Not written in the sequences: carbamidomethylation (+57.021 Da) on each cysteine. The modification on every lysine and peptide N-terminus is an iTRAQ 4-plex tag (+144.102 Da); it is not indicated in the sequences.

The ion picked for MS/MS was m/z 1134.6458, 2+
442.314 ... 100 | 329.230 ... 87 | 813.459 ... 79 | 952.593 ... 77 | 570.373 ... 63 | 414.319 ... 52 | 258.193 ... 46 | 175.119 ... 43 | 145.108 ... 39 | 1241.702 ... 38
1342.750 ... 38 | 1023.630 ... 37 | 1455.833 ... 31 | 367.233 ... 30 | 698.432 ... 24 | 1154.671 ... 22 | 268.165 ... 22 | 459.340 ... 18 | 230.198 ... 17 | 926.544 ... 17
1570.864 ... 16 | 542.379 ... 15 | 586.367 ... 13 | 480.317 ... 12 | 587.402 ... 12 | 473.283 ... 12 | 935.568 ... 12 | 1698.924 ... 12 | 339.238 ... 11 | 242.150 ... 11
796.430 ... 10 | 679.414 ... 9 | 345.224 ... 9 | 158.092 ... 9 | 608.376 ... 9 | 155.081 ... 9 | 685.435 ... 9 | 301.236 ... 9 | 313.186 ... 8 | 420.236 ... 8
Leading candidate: LALQQDLTSMAPGLVIQAVR
Confidence: 0.99
PTMs: only the fixed ones
Calculated monoisotopic mass: 2267.2793 Da
Explained intensity: 95%
Bonds covered: 16 of 19
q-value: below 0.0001
Source protein: Erlin-2 (Erlin2, Q8BFZ9)
Position in protein: 150-169
Protein's organism: Mus musculus
Stretches of unproven order: P12-L14, A18-V19
Peaks accounted for: 145.108 (cleaved tag); 155.081 (int PG); 158.092 (y1-17); 175.119 (y1); 230.198 (a1); 242.150 (int LQ); 258.193 (b1); 268.165 (int PGL); 301.236 (a2); 313.186 (int ALQ); 329.230 (b2); 345.224 (y3); 367.233 (int PGLV); 414.319 (a3); 442.314 (b3); 473.283 (y4); 480.317 (int PGLVI); 542.379 (a4); 570.373 (b4); 586.367 (y5); 608.376 (int PGLVIQ); 685.435 (y6); 698.432 (b5); 796.430 (b6-17); 813.459 (b6); 926.544 (b7); 935.568 (y9-17); 952.593 (y9); 1023.630 (y10); 1154.671 (y11); 1241.702 (y12); 1342.750 (y13); 1455.833 (y14); 1570.864 (y15); 1698.924 (y16)

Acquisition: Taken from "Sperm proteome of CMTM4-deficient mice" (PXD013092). Organism: Mus musculus. Experimental condition: material: sperm; itraq mix: Cmtm4 knockout and wild type. The proteins had been digested by trypsin. The mass spectrometer was Q Exactive.